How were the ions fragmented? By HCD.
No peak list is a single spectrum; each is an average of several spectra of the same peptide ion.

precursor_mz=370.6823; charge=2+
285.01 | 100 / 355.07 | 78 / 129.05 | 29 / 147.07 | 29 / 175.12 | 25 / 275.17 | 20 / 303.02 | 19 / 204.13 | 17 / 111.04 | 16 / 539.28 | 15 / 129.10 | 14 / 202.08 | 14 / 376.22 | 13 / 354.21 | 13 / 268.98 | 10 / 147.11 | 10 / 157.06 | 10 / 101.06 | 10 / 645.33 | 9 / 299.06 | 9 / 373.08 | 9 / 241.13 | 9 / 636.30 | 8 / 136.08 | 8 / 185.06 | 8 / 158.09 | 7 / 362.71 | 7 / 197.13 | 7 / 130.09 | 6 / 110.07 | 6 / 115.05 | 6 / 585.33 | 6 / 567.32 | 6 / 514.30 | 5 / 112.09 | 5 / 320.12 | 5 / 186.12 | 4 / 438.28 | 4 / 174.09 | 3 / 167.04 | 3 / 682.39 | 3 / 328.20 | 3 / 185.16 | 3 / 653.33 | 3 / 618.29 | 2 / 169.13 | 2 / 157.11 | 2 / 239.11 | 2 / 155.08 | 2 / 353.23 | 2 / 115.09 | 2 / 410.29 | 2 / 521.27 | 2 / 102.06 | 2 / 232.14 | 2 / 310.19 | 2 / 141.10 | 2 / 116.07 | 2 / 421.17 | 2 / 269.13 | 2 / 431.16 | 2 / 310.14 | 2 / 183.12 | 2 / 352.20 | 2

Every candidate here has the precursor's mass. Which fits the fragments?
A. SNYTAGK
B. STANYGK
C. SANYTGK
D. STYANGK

Final answer: A, SNYTAGK.

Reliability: 99%
What each peak is: {"y1-H2O": 129.10, "y1-NH3": 130.09, "Imm-Y": 136.08, "y1": 147.11, "a2": 174.09, "b2-NH3": 185.06, "y2-H2O": 186.12, "b2": 202.08, "y2": 204.13, "y3": 275.17, "y4": 376.22, "y5-H2O": 521.27, "y5": 539.28, "y6-NH3": 636.30, "y6": 653.33}